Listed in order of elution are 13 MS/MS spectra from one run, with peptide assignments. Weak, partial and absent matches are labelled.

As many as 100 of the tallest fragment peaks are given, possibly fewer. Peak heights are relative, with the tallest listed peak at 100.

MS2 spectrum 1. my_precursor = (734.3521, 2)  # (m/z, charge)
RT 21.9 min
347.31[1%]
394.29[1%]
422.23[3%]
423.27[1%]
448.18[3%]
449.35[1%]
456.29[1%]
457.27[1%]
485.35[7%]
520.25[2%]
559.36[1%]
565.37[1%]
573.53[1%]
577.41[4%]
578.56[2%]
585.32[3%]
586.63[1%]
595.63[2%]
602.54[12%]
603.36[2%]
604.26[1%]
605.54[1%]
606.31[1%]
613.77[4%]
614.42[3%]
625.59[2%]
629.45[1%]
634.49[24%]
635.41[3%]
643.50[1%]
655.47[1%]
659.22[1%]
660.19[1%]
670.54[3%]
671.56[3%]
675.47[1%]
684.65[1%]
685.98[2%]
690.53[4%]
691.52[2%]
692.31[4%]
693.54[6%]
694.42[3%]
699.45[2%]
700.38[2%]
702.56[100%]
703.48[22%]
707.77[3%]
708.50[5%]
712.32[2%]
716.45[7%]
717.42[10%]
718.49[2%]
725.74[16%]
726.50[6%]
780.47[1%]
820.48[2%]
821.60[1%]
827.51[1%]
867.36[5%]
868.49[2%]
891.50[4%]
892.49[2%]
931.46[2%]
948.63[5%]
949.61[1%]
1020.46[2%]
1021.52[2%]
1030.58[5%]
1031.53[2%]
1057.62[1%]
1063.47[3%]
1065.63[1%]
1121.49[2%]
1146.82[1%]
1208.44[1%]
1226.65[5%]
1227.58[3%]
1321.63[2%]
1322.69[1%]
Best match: SLGM(ox)DQKDETSIK (99%)
Modifications: oxidation on M4 | Error: -1.8 ppm | Explained intensity: 21% | Bond coverage: 7 of 12 | Measured neutral mass: 1466.690 Da
Labelled peaks: y5+ 577.41 | y6+ 692.31 | y7+ 820.48 | y8+ 948.63 | y9+ 1063.47 | y11++ 634.49 | b5+ 520.25 | b8+ 891.50 | b9+ 1020.46 | prec-H2O++ 725.74 | y5+ 13C 578.56 | y7+ 13C 821.60 | b8+ 13C 892.49 | y8+ 13C 949.61 | b9+ 13C 1021.52

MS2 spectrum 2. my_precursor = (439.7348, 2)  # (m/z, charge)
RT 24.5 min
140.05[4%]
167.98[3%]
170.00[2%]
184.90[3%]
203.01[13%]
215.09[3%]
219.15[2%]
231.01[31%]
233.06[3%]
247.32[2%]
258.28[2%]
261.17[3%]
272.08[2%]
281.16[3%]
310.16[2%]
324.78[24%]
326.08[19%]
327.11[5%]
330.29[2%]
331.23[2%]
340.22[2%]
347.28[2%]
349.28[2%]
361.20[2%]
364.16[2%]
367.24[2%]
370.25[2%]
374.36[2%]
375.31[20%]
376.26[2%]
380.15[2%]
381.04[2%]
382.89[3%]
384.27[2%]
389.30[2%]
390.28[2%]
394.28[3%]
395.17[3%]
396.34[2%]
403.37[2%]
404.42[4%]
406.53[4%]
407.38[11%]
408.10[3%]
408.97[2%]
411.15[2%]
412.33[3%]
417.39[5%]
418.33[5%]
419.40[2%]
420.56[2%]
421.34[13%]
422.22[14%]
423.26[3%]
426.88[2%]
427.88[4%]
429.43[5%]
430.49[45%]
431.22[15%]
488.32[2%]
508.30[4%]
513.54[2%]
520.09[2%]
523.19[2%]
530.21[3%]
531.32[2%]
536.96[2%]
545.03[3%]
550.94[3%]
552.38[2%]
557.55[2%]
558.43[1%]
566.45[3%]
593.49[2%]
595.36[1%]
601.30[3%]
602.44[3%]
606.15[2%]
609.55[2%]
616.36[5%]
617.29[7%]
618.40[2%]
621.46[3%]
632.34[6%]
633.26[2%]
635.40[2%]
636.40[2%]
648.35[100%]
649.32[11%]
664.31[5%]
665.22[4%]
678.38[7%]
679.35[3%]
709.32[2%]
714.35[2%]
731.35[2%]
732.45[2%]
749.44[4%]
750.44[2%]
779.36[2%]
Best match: unassigned
Measured neutral mass: 877.455 Da

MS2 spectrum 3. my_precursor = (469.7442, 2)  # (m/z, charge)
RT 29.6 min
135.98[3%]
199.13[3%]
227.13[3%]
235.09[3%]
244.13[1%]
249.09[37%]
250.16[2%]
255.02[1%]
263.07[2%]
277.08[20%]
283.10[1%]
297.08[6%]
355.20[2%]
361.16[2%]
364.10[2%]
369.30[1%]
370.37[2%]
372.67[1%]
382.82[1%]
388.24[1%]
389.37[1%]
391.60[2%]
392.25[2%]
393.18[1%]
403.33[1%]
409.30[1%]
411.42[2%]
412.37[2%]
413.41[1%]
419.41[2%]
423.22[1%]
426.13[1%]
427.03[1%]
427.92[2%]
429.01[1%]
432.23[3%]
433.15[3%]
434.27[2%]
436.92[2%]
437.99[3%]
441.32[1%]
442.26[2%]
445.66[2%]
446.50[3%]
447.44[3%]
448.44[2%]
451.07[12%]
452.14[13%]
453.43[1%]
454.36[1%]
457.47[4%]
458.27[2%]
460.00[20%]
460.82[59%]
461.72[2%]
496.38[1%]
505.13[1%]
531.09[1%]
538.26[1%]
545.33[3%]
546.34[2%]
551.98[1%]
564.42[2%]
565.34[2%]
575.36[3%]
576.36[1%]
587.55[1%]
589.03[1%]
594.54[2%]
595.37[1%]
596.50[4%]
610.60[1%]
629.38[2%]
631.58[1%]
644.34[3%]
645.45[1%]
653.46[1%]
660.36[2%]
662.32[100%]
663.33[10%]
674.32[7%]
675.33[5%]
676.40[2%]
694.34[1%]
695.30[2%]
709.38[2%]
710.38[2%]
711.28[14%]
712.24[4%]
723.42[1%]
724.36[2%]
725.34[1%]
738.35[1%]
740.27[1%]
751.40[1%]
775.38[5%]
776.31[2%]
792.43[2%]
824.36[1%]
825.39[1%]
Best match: no reliable match
Measured neutral mass: 937.474 Da

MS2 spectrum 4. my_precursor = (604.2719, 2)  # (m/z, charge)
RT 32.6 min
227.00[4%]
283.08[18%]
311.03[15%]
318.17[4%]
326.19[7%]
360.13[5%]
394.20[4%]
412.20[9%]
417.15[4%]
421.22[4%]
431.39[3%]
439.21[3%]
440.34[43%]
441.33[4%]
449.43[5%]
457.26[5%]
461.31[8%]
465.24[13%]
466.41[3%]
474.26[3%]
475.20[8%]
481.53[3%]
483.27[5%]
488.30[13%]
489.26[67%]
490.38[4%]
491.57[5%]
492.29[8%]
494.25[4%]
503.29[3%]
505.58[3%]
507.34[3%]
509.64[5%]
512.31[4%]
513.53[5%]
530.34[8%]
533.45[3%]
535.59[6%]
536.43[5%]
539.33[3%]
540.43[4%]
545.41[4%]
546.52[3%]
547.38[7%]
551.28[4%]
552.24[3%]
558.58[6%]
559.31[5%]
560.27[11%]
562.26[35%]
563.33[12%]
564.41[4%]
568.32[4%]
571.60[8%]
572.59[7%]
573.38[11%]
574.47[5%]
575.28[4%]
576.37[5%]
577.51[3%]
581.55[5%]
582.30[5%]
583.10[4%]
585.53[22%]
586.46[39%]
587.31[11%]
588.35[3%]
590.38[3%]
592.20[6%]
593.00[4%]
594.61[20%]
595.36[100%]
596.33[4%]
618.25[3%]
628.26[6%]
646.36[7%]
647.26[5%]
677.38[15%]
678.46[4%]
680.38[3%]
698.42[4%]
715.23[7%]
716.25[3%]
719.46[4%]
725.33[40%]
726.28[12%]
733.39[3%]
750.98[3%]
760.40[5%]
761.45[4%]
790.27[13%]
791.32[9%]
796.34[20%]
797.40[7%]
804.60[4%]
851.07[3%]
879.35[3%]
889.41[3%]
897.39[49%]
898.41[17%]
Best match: YFTAYSENGR (85%)
Modifications: none | Error: -1.1 ppm | Explained intensity: 45% | Bond coverage: 5 of 9 | Measured neutral mass: 1206.529 Da
Labelled peaks: y4+ 475.20 | y5+ 562.26 | y6+ 725.33 | y7+ 796.34 | y8+ 897.39 | b2+ 311.03 | b3+ 412.20 | b4+ 483.27 | b5+ 646.36 | b6+ 733.39 | y4-H2O+ 457.26 | y8-H2O+ 879.35 | y8-H2O++ 440.34 | b3-H2O+ 394.20 | b4-H2O+ 465.24 | b5-H2O+ 628.26 | a2+ 283.08 | prec-H2O++ 595.36 | b4-H2O+ 13C 466.41 | y5+ 13C 563.33 | y6+ 13C 726.28 | y7+ 13C 797.40 | y8+ 13C 898.41

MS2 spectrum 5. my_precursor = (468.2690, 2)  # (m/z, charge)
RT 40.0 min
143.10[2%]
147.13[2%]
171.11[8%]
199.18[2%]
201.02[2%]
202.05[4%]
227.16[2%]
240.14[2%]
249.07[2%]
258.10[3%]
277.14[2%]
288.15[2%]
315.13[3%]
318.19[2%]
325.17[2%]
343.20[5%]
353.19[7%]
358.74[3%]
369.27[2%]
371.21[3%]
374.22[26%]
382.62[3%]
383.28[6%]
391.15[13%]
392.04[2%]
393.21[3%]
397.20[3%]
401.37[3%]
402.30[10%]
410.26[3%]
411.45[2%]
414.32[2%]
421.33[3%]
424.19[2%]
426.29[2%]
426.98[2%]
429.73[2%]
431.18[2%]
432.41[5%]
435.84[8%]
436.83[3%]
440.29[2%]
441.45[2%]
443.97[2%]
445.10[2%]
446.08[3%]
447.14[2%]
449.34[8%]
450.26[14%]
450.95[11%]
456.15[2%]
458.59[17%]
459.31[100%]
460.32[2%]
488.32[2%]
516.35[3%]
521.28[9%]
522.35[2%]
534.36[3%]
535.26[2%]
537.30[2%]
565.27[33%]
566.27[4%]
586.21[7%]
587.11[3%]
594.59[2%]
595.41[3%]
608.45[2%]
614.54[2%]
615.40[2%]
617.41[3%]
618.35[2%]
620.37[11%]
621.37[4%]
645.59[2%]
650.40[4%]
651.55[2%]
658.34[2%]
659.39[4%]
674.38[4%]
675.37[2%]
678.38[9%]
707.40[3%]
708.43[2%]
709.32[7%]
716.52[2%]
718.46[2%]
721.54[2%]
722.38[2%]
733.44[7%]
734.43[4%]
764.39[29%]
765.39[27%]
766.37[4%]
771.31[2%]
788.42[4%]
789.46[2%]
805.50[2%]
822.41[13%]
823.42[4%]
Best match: IGSLYNLR (85%)
Modifications: none | Error: -0.2 ppm | Explained intensity: 47% | Bond coverage: 6 of 7 | Measured neutral mass: 934.523 Da
Labelled peaks: y2+ 288.15 | y3+ 402.30 | y4+ 565.27 | y5+ 678.38 | y6+ 765.39 | y7+ 822.41 | b2+ 171.11 | b3+ 258.10 | b4+ 371.21 | b5+ 534.36 | y6-H2O++ 374.22 | b4-H2O+ 353.19 | b5-H2O+ 516.35 | a2+ 143.10 | a6+ 620.37 | prec-H2O++ 459.31 | y4+ 13C 566.27 | y6+ 13C 766.37 | y7+ 13C 823.42

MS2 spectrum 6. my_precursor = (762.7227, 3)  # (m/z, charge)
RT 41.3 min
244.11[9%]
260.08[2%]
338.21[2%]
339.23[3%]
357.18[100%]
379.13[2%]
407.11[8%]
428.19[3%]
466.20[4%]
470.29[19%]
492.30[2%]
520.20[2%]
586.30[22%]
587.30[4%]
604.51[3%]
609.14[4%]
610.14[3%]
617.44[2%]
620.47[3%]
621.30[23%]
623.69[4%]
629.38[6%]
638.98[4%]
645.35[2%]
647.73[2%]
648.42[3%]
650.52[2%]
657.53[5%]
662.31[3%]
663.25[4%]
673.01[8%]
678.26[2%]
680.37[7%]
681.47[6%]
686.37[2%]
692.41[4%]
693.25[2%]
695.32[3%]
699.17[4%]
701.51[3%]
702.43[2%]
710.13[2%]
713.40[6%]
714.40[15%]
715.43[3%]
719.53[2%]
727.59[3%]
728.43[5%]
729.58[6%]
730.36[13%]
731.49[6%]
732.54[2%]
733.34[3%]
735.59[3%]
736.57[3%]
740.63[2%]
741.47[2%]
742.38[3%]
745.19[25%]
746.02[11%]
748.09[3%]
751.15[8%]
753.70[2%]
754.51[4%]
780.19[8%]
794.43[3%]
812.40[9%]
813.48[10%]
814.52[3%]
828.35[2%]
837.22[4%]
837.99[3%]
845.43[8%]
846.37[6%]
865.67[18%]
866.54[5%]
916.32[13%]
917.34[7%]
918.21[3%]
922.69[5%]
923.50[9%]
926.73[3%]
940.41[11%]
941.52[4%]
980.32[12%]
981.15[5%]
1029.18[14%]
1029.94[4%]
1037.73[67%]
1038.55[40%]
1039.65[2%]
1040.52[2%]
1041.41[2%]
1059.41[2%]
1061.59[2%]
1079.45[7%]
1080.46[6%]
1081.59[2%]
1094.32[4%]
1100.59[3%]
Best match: no reliable match
Measured neutral mass: 2285.146 Da

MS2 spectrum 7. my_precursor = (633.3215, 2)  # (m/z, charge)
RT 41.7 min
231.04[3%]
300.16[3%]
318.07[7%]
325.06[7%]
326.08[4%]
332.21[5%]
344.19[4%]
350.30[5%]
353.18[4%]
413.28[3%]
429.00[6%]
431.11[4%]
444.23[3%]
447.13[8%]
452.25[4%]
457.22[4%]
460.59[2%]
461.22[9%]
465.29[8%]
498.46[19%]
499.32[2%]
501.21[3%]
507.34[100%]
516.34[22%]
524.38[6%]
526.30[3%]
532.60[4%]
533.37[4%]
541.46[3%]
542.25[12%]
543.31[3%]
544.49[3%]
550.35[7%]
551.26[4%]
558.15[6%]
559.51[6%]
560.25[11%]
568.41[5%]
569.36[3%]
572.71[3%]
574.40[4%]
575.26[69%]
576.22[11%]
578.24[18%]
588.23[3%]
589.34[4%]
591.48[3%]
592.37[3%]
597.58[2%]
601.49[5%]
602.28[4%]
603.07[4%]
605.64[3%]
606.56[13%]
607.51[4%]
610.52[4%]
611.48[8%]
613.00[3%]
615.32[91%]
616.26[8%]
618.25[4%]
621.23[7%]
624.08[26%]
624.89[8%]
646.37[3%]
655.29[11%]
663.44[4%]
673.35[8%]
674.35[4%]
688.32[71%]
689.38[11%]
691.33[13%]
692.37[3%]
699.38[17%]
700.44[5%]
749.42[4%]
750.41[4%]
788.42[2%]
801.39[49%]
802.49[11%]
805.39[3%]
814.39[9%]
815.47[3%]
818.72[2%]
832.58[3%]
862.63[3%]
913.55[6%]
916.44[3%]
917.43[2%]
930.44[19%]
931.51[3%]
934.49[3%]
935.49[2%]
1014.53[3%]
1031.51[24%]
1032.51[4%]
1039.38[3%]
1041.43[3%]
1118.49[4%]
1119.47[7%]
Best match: FSTELINENAK (99%)
Modifications: none | Error: -1.2 ppm | Explained intensity: 55% | Bond coverage: 9 of 10 | Measured neutral mass: 1264.628 Da
Labelled peaks: y3+ 332.21 | y4+ 461.22 | y5+ 575.26 | y6+ 688.32 | y7+ 801.39 | y8+ 930.44 | y9+ 1031.51 | y9++ 516.34 | y10+ 1118.49 | b5+ 578.24 | b6+ 691.33 | b7+ 805.39 | b8+ 934.49 | b10+ 1119.47 | y4-NH3+ 444.23 | y9-H2O++ 507.34 | b3-H2O+ 318.07 | b4-H2O+ 447.13 | b5-H2O+ 560.25 | b6-H2O+ 673.35 | b7-NH3+ 788.42 | b8-H2O+ 916.44 | prec-H2O++ 624.08 | y5+ 13C 576.22 | b6-H2O+ 13C 674.35 | y6+ 13C 689.38 | b6+ 13C 692.37 | y7+ 13C 802.49 | y8+ 13C 931.51 | y9+ 13C 1032.51

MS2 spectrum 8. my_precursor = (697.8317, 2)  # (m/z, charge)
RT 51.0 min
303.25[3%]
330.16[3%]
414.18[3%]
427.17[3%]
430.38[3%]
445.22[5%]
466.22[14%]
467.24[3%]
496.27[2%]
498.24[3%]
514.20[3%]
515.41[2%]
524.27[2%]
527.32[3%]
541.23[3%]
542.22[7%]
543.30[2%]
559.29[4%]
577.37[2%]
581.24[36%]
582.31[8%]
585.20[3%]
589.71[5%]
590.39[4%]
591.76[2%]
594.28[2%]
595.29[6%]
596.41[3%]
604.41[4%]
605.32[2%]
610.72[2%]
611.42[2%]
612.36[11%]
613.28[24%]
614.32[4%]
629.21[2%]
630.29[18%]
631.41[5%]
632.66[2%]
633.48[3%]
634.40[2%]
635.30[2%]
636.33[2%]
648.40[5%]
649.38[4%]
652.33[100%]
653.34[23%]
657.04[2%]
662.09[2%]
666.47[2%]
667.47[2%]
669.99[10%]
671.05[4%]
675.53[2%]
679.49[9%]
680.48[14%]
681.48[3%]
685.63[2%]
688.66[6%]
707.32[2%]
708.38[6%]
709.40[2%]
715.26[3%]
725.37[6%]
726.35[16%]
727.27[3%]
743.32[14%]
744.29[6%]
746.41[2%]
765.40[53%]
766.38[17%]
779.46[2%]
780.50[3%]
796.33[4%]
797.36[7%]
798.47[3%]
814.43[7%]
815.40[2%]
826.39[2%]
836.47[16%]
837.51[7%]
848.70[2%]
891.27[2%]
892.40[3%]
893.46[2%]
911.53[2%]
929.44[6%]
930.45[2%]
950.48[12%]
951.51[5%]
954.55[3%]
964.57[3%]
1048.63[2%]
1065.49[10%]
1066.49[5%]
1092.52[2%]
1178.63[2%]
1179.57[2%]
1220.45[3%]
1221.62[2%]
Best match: unknown
Measured neutral mass: 1393.649 Da

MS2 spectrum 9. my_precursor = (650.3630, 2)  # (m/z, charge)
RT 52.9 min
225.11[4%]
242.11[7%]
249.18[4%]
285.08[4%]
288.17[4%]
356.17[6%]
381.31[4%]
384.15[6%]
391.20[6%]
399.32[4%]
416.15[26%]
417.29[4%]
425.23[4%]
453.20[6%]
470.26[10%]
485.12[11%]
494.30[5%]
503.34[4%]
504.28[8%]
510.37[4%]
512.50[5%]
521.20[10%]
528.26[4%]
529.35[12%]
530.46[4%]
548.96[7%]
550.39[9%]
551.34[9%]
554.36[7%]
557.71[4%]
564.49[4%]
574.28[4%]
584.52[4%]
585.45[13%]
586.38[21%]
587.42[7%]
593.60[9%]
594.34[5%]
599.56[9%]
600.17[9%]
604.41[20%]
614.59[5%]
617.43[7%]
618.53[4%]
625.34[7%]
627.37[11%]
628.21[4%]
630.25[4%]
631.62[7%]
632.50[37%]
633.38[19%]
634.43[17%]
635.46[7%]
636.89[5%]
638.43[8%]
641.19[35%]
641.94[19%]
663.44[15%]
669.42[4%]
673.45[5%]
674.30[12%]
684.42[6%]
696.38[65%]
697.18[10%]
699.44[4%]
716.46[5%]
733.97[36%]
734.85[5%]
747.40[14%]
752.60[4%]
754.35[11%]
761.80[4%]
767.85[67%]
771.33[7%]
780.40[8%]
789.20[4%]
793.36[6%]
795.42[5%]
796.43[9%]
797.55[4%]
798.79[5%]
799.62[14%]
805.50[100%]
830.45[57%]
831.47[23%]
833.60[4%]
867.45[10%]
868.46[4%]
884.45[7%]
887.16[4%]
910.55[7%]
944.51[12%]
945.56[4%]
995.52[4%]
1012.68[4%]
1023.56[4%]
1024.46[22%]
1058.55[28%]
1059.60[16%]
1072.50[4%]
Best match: IQNNPFGIQIR (95%)
Modifications: none | Error: +1.5 ppm | Explained intensity: 35% | Bond coverage: 7 of 10 | Measured neutral mass: 1298.711 Da
Labelled peaks: y2+ 288.17 | y3+ 416.15 | y4+ 529.35 | y5+ 586.38 | y7+ 830.45 | y8+ 944.51 | y9+ 1058.55 | b2+ 242.11 | b3+ 356.17 | b4+ 470.26 | b7+ 771.33 | b8+ 884.45 | b2-NH3+ 225.11 | b4-NH3+ 453.20 | b6-H2O+ 696.38 | b7-NH3+ 754.35 | b8-NH3+ 867.45 | b9-NH3+ 995.52 | prec-H2O++ 641.19 | y3+ 13C 417.29 | y4+ 13C 530.46 | y5+ 13C 587.42 | b6-H2O+ 13C 697.18 | y7+ 13C 831.47 | b8-NH3+ 13C 868.46 | y8+ 13C 945.56 | y9+ 13C 1059.60

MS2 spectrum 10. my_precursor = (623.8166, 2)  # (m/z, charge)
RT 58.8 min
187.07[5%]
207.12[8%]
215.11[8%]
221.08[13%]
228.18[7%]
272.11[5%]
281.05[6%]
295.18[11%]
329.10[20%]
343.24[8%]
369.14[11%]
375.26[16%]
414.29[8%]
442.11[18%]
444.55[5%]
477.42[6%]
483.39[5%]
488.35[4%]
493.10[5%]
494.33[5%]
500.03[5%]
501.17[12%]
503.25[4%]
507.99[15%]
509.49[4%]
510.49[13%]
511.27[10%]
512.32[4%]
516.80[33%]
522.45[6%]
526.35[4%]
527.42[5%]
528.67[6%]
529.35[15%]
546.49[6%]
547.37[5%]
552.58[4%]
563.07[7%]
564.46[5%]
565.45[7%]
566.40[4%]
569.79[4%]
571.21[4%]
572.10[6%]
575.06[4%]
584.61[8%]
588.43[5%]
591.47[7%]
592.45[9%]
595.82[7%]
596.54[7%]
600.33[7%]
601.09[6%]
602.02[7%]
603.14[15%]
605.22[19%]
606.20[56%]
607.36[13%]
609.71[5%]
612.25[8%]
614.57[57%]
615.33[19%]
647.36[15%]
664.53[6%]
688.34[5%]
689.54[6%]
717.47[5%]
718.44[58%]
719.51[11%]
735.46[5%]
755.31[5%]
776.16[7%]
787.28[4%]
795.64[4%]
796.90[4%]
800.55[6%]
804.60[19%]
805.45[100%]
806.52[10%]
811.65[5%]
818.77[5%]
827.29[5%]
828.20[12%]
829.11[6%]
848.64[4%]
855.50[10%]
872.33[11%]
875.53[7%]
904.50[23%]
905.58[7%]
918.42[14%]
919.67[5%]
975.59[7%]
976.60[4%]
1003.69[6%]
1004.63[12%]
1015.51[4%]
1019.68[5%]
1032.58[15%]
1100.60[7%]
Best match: DVNLSDDISLR (99%)
Modifications: none | Error: -1.2 ppm | Explained intensity: 42% | Bond coverage: 7 of 10 | Measured neutral mass: 1245.619 Da
Labelled peaks: y3+ 375.26 | y4+ 488.35 | y5+ 603.14 | y6+ 718.44 | y7+ 805.45 | y8+ 918.42 | y9+ 1032.58 | y9++ 516.80 | b2+ 215.11 | b3+ 329.10 | b4+ 442.11 | b5+ 529.35 | b8+ 872.33 | y9-NH3+ 1015.51 | y9-H2O++ 507.99 | b8-NH3+ 855.50 | a2+ 187.07 | a4+ 414.29 | prec-H2O++ 614.57 | y6+ 13C 719.51 | y7+ 13C 806.52

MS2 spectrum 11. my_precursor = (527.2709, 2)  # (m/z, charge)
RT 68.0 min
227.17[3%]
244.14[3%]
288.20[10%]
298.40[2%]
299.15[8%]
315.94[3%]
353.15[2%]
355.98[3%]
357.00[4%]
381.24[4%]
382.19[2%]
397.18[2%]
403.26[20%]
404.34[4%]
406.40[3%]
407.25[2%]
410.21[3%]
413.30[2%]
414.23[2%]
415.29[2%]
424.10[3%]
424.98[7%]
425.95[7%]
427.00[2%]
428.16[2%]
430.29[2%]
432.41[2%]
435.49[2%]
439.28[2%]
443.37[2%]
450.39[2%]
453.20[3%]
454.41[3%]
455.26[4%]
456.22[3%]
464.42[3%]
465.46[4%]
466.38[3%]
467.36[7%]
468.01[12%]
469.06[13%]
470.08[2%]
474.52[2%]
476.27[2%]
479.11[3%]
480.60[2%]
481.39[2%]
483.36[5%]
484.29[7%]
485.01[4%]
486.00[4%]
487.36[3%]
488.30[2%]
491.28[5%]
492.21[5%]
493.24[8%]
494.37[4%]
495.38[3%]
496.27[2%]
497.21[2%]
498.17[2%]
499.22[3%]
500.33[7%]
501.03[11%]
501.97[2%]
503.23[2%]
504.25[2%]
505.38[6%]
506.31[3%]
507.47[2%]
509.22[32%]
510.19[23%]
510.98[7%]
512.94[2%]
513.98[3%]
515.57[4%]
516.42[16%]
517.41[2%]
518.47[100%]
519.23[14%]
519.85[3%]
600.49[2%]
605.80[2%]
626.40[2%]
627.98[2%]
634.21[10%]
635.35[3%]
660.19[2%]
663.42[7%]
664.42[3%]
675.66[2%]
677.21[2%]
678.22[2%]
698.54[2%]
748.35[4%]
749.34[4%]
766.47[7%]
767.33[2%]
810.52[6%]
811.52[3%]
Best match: QDFFIDLR (75%)
Measured neutral mass: 1052.527 Da
Labelled peaks: y2+ 288.20 | y3+ 403.26 | y4+ 516.42 | y5+ 663.42 | y6+ 810.52 | b2+ 244.14 | b6+ 766.47 | b2-NH3+ 227.17 | b6-H2O+ 748.35 | prec-H2O++ 518.47 | y3+ 13C 404.34 | y4+ 13C 517.41 | y5+ 13C 664.42 | b6+ 13C 767.33 | y6+ 13C 811.52

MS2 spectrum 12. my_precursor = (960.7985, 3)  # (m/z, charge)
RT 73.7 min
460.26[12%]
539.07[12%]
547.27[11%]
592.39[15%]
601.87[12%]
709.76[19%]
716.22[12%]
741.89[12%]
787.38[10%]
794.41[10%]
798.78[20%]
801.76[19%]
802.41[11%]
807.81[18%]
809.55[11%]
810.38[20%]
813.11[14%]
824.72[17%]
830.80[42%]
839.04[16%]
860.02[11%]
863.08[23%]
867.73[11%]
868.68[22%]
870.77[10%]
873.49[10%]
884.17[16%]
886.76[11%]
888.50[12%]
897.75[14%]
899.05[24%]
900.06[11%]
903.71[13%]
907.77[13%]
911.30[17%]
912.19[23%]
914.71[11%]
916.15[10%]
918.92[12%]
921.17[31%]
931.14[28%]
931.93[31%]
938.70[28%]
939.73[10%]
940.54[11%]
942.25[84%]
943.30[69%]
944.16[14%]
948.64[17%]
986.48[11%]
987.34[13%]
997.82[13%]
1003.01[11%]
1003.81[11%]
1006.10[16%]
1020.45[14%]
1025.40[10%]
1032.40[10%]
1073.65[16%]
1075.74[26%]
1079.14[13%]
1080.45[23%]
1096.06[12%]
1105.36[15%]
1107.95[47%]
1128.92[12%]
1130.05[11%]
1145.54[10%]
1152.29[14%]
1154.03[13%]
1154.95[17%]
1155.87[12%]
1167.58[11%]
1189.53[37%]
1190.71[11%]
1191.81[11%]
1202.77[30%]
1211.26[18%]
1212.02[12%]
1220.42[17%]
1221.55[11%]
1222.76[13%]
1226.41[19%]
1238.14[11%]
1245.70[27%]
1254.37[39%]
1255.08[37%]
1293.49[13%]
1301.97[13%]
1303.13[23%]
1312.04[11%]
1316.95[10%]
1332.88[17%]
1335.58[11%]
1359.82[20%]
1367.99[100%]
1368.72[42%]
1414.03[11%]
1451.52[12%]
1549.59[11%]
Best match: no peptide assigned
Measured neutral mass: 2879.374 Da

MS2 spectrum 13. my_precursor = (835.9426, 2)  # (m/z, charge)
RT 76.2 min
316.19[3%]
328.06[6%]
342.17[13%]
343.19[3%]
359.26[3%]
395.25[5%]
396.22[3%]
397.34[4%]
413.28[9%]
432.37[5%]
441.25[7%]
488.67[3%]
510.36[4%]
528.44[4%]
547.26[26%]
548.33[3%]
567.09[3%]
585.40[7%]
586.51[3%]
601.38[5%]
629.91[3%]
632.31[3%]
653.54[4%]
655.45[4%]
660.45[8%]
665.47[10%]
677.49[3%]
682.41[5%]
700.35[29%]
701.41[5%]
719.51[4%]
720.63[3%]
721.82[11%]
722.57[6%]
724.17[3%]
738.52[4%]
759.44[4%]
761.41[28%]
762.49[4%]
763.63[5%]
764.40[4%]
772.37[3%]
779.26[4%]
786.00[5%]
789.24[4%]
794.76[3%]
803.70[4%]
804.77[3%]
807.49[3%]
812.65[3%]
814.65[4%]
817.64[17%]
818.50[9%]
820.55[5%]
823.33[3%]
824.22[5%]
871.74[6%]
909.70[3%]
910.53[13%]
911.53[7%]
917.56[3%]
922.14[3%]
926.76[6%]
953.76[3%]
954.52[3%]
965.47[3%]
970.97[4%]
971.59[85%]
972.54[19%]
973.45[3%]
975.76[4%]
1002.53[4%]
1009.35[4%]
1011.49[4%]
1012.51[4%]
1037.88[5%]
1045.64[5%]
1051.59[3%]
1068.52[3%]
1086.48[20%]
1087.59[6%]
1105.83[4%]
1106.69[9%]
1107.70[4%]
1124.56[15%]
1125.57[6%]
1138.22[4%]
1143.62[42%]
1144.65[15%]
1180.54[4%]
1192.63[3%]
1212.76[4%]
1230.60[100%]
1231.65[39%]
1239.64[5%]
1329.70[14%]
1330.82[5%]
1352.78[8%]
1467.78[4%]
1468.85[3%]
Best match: IDLVSGDPITIDLDGK (99%)
Modifications: none | Error: -4.1 ppm | Explained intensity: 71% | Bond coverage: 12 of 15 | Measured neutral mass: 1669.871 Da
Labelled peaks: y4+ 432.37 | y5+ 547.26 | y6+ 660.45 | y7+ 761.41 | y9+ 971.59 | y10+ 1086.48 | y11+ 1143.62 | y12+ 1230.60 | y13+ 1329.70 | y13++ 665.47 | y14++ 721.82 | b3+ 342.17 | b4+ 441.25 | b5+ 528.44 | b6+ 585.40 | b7+ 700.35 | b9+ 910.53 | b10+ 1011.49 | b11+ 1124.56 | b12+ 1239.64 | b13+ 1352.78 | b14+ 1467.78 | y10-H2O+ 1068.52 | b5-H2O+ 510.36 | b7-H2O+ 682.41 | b11-H2O+ 1106.69 | a4+ 413.28 | y5+ 13C 548.33 | b6+ 13C 586.51 | b7+ 13C 701.41 | y7+ 13C 762.49 | b9+ 13C 911.53 | y9+ 13C 972.54 | y10+ 13C 1087.59 | b11-H2O+ 13C 1107.70 | y11+ 13C 1144.65 | y12+ 13C 1231.65 | y13+ 13C 1330.82 | b14+ 13C 1468.85

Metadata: Enzymatic digestion was performed using trypsin. Recorded with CID fragmentation (instrument: LTQ Orbitrap Velos). MS2 resolution: low (0.5 m/z tolerance).